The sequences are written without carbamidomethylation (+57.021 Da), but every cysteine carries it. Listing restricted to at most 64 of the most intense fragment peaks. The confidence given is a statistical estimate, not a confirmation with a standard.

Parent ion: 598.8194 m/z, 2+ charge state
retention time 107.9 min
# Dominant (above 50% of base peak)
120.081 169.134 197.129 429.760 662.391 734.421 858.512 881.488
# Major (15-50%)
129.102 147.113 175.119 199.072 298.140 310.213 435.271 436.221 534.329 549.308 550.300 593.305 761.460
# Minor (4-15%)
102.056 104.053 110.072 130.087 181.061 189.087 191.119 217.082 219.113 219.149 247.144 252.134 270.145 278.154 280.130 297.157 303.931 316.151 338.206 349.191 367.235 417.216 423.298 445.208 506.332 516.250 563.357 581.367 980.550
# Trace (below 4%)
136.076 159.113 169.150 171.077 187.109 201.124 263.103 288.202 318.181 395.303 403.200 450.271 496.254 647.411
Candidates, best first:
1. ESVFALDFLR [secure]
Calculated monoisotopic mass: 1195.6237 Da
Matched intensity: 35%
Source protein: Surfeit locus protein 6 (Surf6, P70279)
Residues: 107-116
Precursor neutral mass: 1195.624 Da
Residues the ladder does not order: E1-S2, A5-L6
Peak annotations: 175.119 y1, 288.202 y2, 435.271 y3, 550.300 y4, 734.421 y6, 881.488 y7, 980.550 y8, 217.082 b2, 316.151 b3, 199.072 b2-H2O, 298.140 b3-H2O, 445.208 b4-H2O, 516.250 b5-H2O, 102.056 a1, 189.087 a2, 318.181 int. VFA, 120.081 imm(F)

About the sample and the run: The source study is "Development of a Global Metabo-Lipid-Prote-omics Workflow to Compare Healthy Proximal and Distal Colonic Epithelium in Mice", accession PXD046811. In terms of species, the sample is from Mus musculus. Experimental condition: genotype: wild type; health: healthy. Proteins were proteolysed with trypsin. Acquired on Q Exactive HF-X with HCD.